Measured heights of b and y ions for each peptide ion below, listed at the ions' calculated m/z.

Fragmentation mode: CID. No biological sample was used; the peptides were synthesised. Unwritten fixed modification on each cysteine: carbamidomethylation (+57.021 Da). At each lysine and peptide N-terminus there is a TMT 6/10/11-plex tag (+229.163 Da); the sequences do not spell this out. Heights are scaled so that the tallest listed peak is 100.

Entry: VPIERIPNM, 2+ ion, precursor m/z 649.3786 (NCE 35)
329.24; 32 "b1"
361.15; 5 "y3"
412.76; 11 "b5++"
469.31; 3 "b6++"
474.24; 1 "y4"
517.83; 2 "b7++"
539.38; 3 "b3"
574.85; 6 "b8++"
630.34; 6 "y5"
668.42; 4 "b4"
759.38; 1 "y6"
824.52; 2 "b5"
872.47; 1 "y7"
937.60; 2 "b6"
969.52; 100 "y8"

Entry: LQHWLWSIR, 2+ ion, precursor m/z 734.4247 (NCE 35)
288.20; 7 "y2"
343.25; 71 "b1"
375.24; 17 "y3"
397.73; 41 "b4++"
430.74; 3 "y6++"
454.27; 50 "b5++"
471.31; 76 "b2"
499.27; 6 "y7++"
547.31; 28 "b6++"
561.31; 52 "y4"
563.30; 6 "y8++"
590.83; 42 "b7++"
608.37; 65 "b3"
647.37; 8 "b8++"
674.40; 53 "y5"
794.45; 58 "b4"
860.48; 83 "y6"
907.54; 83 "b5"
997.54; 100 "y7"
1093.61; 35 "b6"
1125.60; 98 "y8"
1180.65; 15 "b7"
1293.73; 15 "b8"

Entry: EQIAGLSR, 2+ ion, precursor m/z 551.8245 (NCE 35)
175.12; 23 "y1"
262.15; 7 "y2"
359.21; 54 "b1"
375.24; 4 "y3"
432.26; 19 "y4"
487.27; 57 "b2"
503.29; 41 "y5"
600.36; 55 "b3"
616.38; 30 "y6"
671.39; 61 "b4"
728.41; 100 "b5"
744.44; 73 "y7"
841.50; 99 "b6"
928.53; 65 "b7"

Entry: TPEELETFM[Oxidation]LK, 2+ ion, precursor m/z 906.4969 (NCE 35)
331.22; 59 "b1"
376.28; 33 "y1"
489.36; 27 "y2"
507.28; 3 "y6++"
557.31; 25 "b3"
563.82; 1 "y7++"
636.40; 13 "y3"
686.36; 39 "b4"
783.46; 20 "y4"
799.44; 34 "b5"
884.51; 85 "y5"
928.48; 35 "b6"
1013.55; 20 "y6"
1029.53; 15 "b7"
1126.64; 23 "y7"
1176.60; 16 "b8"
1255.68; 18 "y8"
1323.63; 13 "b9"
1384.72; 1 "y9"
1436.72; 15 "b10"
1481.78; 100 "y10"

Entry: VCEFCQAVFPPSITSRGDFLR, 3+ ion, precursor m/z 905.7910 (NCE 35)
329.24; 7 "b1"
382.21; 1 "y6++"
435.27; 33 "y3"
489.27; 9 "b2"
532.80; 2 "y9++"
550.30; 2 "y4"
576.31; 2 "y10++"
607.32; 6 "y5"
618.31; 24 "b3"
624.84; 2 "y11++"
673.36; 39 "y12++"
746.90; 13 "y13++"
763.42; 1 "y6"
765.38; 20 "b4"
796.43; 9 "y14++"
831.95; 5 "y15++"
850.45; 3 "y7"
895.98; 8 "y16++"
925.41; 8 "b5"
951.50; 2 "y8"
976.00; 6 "y17++"
1049.53; 21 "y18++"
1053.47; 8 "b6"
1055.03; 6 "b16++"
1064.58; 3 "y9"
1083.54; 4 "b17++"
1114.05; 7 "y19++"
1124.51; 21 "b7"
1141.05; 100 "b18++"
1151.62; 5 "y10"
1194.07; 21 "y20++"
1214.58; 10 "b19++"
1223.58; 22 "b8"
1248.67; 4 "y11"
1271.13; 34 "b20++"
1345.72; 11 "y12"
1370.64; 27 "b9"
1467.70; 1 "b10"
1492.79; 2 "y13"
1651.78; 1 "b12"
1952.94; 1 "b15"

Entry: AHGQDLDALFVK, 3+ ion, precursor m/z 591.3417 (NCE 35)
311.71; 1 "y3++"
369.69; 3 "b5++"
376.28; 31 "y1"
426.23; 3 "b6++"
475.34; 39 "y2"
483.75; 13 "b7++"
519.26; 42 "b8++"
575.34; 3 "y8++"
575.81; 100 "b9++"
622.41; 44 "y3"
623.35; 11 "b4"
649.34; 48 "b10++"
698.87; 27 "b11++"
735.50; 8 "y4"
736.41; 2 "y11++"
806.53; 8 "y5"
921.56; 2 "y6"
1150.61; 1 "b9"

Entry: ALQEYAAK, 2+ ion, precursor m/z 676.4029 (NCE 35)
301.21; 76 "b1"
376.28; 75 "y1"
414.29; 72 "b2"
447.31; 75 "y2"
518.35; 74 "y3"
526.30; 2 "y7++"
542.35; 100 "b3"
671.39; 26 "b4"
681.41; 54 "y4"
810.46; 86 "y5"
834.46; 71 "b5"
905.49; 74 "b6"
938.51; 84 "y6"
976.53; 62 "b7"
1051.60; 81 "y7"

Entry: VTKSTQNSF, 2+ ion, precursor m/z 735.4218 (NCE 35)
329.24; 17 "b1"
430.29; 5 "b2"
437.79; 9 "b4++"
488.32; 17 "b5++"
495.22; 1 "y4"
552.34; 53 "b6++"
571.31; 2 "y8++"
596.27; 2 "y5"
609.37; 88 "b7++"
652.88; 100 "b8++"
683.30; 5 "y6"
787.54; 8 "b3"
874.58; 5 "b4"
975.62; 9 "b5"
1040.56; 11 "y7"
1103.68; 9 "b6"
1141.61; 36 "y8"
1217.73; 1 "b7"

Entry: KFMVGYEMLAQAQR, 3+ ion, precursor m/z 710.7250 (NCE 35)
287.16; 1 "y5++"
294.22; 7 "b1++"
303.18; 3 "y2"
343.70; 8 "y6++"
367.75; 21 "b2++"
374.21; 6 "y3"
433.27; 47 "b3++"
473.74; 6 "y8++"
482.81; 32 "b4++"
502.27; 13 "y4"
511.32; 28 "b5++"
555.27; 2 "y9++"
573.31; 35 "y5"
583.78; 1 "y10++"
587.43; 7 "b1"
592.85; 20 "b6++"
633.32; 2 "y11++"
657.37; 100 "b7++"
686.39; 24 "y6"
698.84; 8 "y12++"
722.89; 42 "b8++"
734.50; 5 "b2"
779.43; 34 "b9++"
814.95; 34 "b10++"
817.43; 31 "y7"
865.54; 6 "b3"
878.98; 16 "b11++"
914.50; 9 "b12++"
946.48; 21 "y8"
964.61; 7 "b4"
978.53; 11 "b13++"
1021.63; 5 "b5"
1109.54; 8 "y9"
1166.56; 26 "y10"
1184.69; 2 "b6"
1265.63; 14 "y11"
1313.73; 2 "b7"
1396.67; 3 "y12"
1543.74; 3 "y13"

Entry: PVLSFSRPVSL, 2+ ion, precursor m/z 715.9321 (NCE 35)
219.13; 2 "y2"
327.22; 1 "b1"
415.26; 12 "y4"
426.29; 53 "b2"
508.81; 100 "b7++"
539.38; 63 "b3"
557.33; 6 "b8++"
571.36; 6 "y5"
606.87; 39 "b9++"
626.41; 35 "b4"
650.38; 59 "b10++"
658.39; 30 "y6"
773.48; 25 "b5"
805.46; 25 "y7"
860.51; 25 "b6"
892.49; 89 "y8"
1005.57; 66 "y9"
1016.61; 18 "b7"
1104.64; 18 "y10"
1212.73; 2 "b9"